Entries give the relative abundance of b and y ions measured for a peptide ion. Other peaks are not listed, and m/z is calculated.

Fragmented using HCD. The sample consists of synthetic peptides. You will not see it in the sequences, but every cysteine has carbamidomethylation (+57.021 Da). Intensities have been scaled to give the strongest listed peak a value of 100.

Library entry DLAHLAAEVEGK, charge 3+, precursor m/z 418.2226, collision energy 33
147.113 19 y(1)
204.134 100 y(2)
216.626 3 y(4)²⁺
219.111 1 b(4)²⁺
229.118 20 b(2)
275.653 2 b(5)²⁺
300.155 8 b(3)
311.171 2 b(6)²⁺
316.666 1 y(6)²⁺
333.177 51 y(3)
346.690 1 b(7)²⁺
432.245 50 y(4)
437.214 37 b(4)
477.256 19 y(9)²⁺
512.775 10 y(10)²⁺
525.267 1 b(10)²⁺
550.298 24 b(5)
561.288 24 y(5)
569.317 1 y(11)²⁺
621.336 28 b(6)
632.325 24 y(6)
692.373 16 b(7)
703.362 35 y(7)
816.446 34 y(8)
821.415 7 b(8)
953.505 1 y(9)

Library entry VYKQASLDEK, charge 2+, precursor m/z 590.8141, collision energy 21
147.113 1 y(1)
276.155 1 y(2)
459.748 1 y(8)²⁺
541.280 1 y(9)²⁺
591.298 100 y(5)
662.336 1 y(6)
790.394 1 y(7)
905.473 1 b(8)
918.489 1 y(8)
1034.515 1 b(9)

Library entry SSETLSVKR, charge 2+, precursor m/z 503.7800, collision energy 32
175.071 38 b(2)
175.119 64 y(1)
303.214 16 y(2)
304.114 12 b(3)
352.227 23 y(6)²⁺
402.282 18 y(3)
405.162 27 b(4)
416.748 66 y(7)²⁺
460.264 51 y(8)²⁺
489.314 92 y(4)
602.398 66 y(5)
605.278 11 b(6)
703.446 100 y(6)
832.489 53 y(7)

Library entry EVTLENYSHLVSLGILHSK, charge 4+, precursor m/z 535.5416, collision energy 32
147.113 16 y(1)
229.118 26 b(2)
234.145 21 y(2)
242.648 8 y(4)²⁺
299.190 5 y(5)²⁺
327.700 22 y(6)²⁺
330.166 2 b(3)
371.204 42 y(3)
384.242 12 y(7)²⁺
427.758 7 y(8)²⁺
430.922 2 y(12)³⁺
443.250 3 b(4)
484.288 59 y(4)
523.291 5 y(14)³⁺
533.835 3 y(10)²⁺
566.305 8 y(15)³⁺
597.372 16 y(5)
602.364 14 y(11)²⁺
604.000 9 y(16)³⁺
645.880 18 y(12)²⁺
654.393 100 y(6)
727.412 16 y(13)²⁺
767.477 16 y(7)
784.433 42 y(14)²⁺
848.954 60 y(15)²⁺
854.509 55 y(8)
905.497 6 y(16)²⁺
953.578 24 y(9)
1066.662 12 y(10)

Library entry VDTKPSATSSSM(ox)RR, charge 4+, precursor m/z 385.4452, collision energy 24
175.119 1 y(1)
215.103 3 b(2)
247.122 1 y(6)³⁺
280.805 1 y(7)³⁺
314.669 1 b(6)²⁺
316.150 1 b(3)
326.663 1 y(5)²⁺
331.220 1 y(2)
365.845 4 y(10)³⁺
370.179 2 y(6)²⁺
408.544 7 y(11)³⁺
420.703 3 y(7)²⁺
442.226 11 y(12)³⁺
456.222 2 y(8)²⁺
480.568 49 y(13)³⁺
499.738 4 y(9)²⁺
548.264 100 y(10)²⁺
565.287 1 y(4)
612.312 5 y(11)²⁺
628.330 1 b(6)
662.836 1 y(12)²⁺
699.367 1 b(7)
739.352 1 y(6)

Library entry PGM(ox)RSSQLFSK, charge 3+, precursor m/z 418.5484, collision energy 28
147.113 57 y(1)
155.081 15 b(2)
234.145 23 y(2)
380.674 23 b(7)²⁺
381.213 14 y(3)
437.216 33 b(8)²⁺
494.297 9 y(4)
510.750 10 b(9)²⁺
550.282 21 y(9)²⁺
578.793 100 y(10)²⁺
709.388 15 y(6)
760.341 14 b(7)
873.425 20 b(8)

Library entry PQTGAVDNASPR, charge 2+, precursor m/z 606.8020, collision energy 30
226.119 66 b(2)
272.172 5 y(2)
327.166 17 b(3)
359.204 5 y(3)
379.693 6 y(7)²⁺
455.225 8 b(5)
544.284 13 y(5)
558.276 8 y(11)²⁺
659.311 21 y(6)
669.320 6 b(7)
758.379 26 y(7)
829.416 8 y(8)
886.438 38 y(9)
987.485 100 y(10)
1115.544 9 y(11)